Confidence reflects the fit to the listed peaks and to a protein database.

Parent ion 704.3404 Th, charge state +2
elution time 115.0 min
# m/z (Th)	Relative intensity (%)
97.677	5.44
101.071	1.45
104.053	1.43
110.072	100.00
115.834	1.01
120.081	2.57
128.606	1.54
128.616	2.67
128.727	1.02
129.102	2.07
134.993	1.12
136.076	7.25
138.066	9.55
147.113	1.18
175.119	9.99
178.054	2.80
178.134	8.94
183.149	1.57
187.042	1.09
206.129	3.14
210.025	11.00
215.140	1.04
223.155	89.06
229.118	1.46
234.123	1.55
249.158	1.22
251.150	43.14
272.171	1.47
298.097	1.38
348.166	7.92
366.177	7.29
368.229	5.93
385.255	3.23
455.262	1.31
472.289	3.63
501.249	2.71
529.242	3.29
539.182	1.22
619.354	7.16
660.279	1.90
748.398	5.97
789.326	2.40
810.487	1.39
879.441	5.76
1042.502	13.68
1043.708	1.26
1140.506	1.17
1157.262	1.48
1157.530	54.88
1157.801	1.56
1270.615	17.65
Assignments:
| m/z | ion |
|---|---|
| 175.119 | y1 +R |
| 385.255 | y3 +PL |
| 472.289 | y4 +S |
| 619.354 | y5 +F |
| 748.398 | y6 +E |
| 879.441 | y7 +M |
| 1042.502 | y8 +Y |
| 1157.530 | y9 +D |
| 1270.615 | y10 +I |
| 251.150 | b2 +HI |
| 366.177 | b3 +D |
| 529.242 | b4 +Y |
| 660.279 | b5 +M |
| 789.326 | b6 +E |
| 368.229 | y3-NH3 |
| 455.262 | y4-NH3 |
| 1140.506 | y9-NH3 |
| 348.166 | b3-H2O |
| 223.155 | a2 |
| 501.249 | a4 |
| 229.118 | int ID |
| 539.182 | int DYME |
| 104.053 | immonium M |
| 110.072 | immonium H |
| 120.081 | immonium F |
| 136.076 | immonium Y |
Likeliest peptide: HIDYMEFSPLR
Estimated probability: 99%
Modifications: none
Molecular formula: C64H94N16O18S
Calculated mass: 1406.6653 Da
Bond coverage: 9 of 10
From protein: RESC1/2 CYTH-like domain-containing protein (LtaPh_3329700, A0A640KR83)
Taxon: Leishmania tarentolae
Order taken from the database: P9-L10

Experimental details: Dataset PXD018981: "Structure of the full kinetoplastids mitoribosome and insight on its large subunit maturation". Organisms in this study: Leishmania tarentolae and Trypanosoma cruzi cruzi. For digestion, trypsin was used. Instrument = Q Exactive; fragmentation = HCD.